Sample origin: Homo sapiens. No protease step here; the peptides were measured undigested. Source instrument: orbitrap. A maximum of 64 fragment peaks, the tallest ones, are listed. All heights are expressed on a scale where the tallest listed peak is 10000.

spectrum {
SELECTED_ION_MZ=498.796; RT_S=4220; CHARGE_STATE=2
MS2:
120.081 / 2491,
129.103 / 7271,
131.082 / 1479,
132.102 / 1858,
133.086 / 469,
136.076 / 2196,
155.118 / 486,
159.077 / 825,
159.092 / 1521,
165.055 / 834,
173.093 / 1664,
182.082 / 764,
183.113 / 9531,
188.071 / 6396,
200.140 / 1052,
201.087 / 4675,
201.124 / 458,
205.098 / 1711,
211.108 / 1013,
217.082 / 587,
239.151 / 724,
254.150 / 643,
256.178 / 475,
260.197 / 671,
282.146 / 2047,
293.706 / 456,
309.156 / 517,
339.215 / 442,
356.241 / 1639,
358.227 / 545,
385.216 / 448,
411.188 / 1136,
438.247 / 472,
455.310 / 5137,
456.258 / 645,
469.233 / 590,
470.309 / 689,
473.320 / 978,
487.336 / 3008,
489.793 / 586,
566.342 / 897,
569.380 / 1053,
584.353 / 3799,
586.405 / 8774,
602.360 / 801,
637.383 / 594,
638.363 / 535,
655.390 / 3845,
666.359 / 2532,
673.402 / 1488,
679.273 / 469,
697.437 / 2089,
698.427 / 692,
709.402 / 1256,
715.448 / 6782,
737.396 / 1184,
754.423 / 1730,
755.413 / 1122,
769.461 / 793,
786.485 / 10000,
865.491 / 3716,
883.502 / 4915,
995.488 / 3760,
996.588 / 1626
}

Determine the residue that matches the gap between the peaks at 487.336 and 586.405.
Observed 99.069, residue mass 99.068, matched to valine (V).

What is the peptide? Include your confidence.
- (-17.03)-QVAEVRAKL, probability 99%

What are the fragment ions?
132.10 = y1; 173.09 = int AE-CO; 183.11 = a2; 200.14 = int AK; 201.09 = int AE; 211.11 = b2; 254.15 = a3; 256.18 = int VR; 260.20 = y2; 282.15 = b3; 293.71 = y5++; 356.24 = int RAK; 358.23 = y6++; 411.19 = b4; 455.31 = int VRAK; 456.26 = int AEVR; 470.31 = y4-NH3; 487.34 = y4; 489.79 = precursor-H2O++; 569.38 = y5-NH3; 586.41 = y5; 638.36 = a6; 666.36 = b6; 697.44 = y6-H2O; 698.43 = y6-NH3; 709.40 = a7; 715.45 = y6; 737.40 = b7; 769.46 = y7-NH3; 786.49 = y7; 865.49 = b8; 996.59 = precursor